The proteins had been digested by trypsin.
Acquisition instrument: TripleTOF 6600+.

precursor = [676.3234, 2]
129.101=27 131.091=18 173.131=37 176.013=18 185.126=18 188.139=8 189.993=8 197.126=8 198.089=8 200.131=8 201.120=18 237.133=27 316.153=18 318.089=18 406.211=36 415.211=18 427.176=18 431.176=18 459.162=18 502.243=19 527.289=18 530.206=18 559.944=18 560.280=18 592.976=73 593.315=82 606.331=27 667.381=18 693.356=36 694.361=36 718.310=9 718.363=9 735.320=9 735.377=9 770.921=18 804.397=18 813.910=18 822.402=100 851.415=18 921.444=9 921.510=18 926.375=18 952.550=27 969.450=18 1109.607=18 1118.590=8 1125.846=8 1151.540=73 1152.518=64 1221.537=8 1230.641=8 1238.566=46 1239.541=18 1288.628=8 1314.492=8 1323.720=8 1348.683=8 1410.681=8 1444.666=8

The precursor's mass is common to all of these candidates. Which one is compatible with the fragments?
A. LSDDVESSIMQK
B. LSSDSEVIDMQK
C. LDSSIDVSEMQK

The answer is A.

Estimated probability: 99%
Ions assigned:
406.211 → y3
606.331 → y5
693.356 → y6
822.402 → y7
1151.540 → y10
1238.566 → y11
201.120 → b2
316.153 → b3
431.176 → b4
129.101 → y1-H2O
804.397 → y7-H2O
1221.537 → y11-NH3
173.131 → a2